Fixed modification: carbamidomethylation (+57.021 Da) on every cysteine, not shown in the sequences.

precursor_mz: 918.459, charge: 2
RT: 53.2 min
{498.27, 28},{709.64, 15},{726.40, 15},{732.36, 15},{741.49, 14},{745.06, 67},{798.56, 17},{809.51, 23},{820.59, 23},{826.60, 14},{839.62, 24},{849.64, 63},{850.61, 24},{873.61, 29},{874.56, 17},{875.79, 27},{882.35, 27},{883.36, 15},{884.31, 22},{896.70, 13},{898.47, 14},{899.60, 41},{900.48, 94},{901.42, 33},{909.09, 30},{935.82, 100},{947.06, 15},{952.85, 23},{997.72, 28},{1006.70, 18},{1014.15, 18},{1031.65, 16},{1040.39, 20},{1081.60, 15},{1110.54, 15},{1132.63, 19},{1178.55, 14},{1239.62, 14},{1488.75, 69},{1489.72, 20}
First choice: AFEPYFEILEVYSTK [confident, 99%]
Mods: none
Formula: C89H126N16O26
Calculated mass: 1834.9029 Da
Intensity explained: 35%
Bonds covered: 8 of 14
Organism: Equus caballus
Fragment assignments: y4 (498.27); y6 (726.40); y12++ (745.06); y13++ (809.51); y7 (839.62); b7 (884.31); parent-H2O++ (909.09); y8 (952.85); b8 (997.72); y9 (1081.60); b9 (1110.54); b10 (1239.62); y12 (1488.75); y12 isotope (1489.72)

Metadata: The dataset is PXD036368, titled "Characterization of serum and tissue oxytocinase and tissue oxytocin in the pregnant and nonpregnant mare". Material from Equus caballus was analysed. Proteins were cut into peptides with trypsin. The data come from Orbitrap Fusion. The fragment scans are low resolution (about ±0.5 m/z).